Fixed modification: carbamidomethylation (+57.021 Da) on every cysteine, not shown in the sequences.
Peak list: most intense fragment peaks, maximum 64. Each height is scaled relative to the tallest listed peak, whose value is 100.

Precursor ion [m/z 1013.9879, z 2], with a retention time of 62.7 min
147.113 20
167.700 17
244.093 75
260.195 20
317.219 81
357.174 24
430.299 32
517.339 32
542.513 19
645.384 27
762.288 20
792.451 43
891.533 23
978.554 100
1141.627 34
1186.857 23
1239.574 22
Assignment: QDLNDNDAYSVFQSIGLK (confident)
Modified residues: none; Formula: C88H135N23O32; Error: -1.5 ppm; Explained intensity: 83%; Bond coverage: 12 of 17; Observed mass: 2025.961 Da; Stretches of unproven order: Q1-D2, N4-A8
Interpreted peaks:
147.113 → y1
260.195 → y2
317.219 → y3
430.299 → y4
517.339 → y5
645.384 → y6
792.451 → y7
891.533 → y8
978.554 → y9
1141.627 → y10
244.093 → b2
357.174 → b3

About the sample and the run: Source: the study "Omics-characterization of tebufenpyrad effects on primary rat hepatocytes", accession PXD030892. The sample material stems from Rattus norvegicus. Recorded for this sample: treatment: vehicle (DMSO); dose: 0 µM (1% DMSO); time: 24 h. The peptides come from proteins digested with trypsin. The data come from Q Exactive.